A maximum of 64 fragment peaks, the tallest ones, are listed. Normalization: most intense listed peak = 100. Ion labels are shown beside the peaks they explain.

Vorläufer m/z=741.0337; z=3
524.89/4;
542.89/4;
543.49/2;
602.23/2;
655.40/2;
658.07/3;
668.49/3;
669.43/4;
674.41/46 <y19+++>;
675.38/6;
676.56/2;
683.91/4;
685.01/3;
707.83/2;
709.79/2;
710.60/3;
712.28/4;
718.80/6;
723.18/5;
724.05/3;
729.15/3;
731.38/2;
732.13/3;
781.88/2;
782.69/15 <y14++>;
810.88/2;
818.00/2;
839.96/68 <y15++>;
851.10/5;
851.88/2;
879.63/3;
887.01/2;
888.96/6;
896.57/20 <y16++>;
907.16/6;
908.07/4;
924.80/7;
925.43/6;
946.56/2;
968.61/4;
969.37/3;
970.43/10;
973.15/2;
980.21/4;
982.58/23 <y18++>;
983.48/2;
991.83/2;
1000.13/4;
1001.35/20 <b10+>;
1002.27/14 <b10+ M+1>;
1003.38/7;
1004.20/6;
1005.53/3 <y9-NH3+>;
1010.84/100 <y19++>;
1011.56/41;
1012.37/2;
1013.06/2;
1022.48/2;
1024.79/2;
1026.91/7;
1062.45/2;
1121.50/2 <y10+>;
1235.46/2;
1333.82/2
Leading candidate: SLGN[+0.9840]GIDPMDVVEKYGADALR, probability 0.95
Elemental formula: C95H153N25O34S
Calculated monoisotopic mass: 2220.0732 Da
Error: +2.7 ppm
Explained intensity: 58%
Backbone bonds with an ion: 7 of 20
Protein match: Valine--tRNA ligase (valS, A0A2T5IR62)
Protein positions: 528-548
Observed mass: 2220.079 Da

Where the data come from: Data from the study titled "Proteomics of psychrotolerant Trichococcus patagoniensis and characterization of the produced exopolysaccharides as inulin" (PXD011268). The sample was obtained from Trichococcus patagoniensis. Conditions of this sample: strain: DSM 18806T; material: cells; treatment: growth at 30 °C; extract: French press lysate, in-gel tryptic digest; fraction: gel slice a. Digested with trypsin. Spectra were acquired by CID fragmentation; the instrument was LTQ Orbitrap. MS2 resolution: low (0.5 m/z tolerance).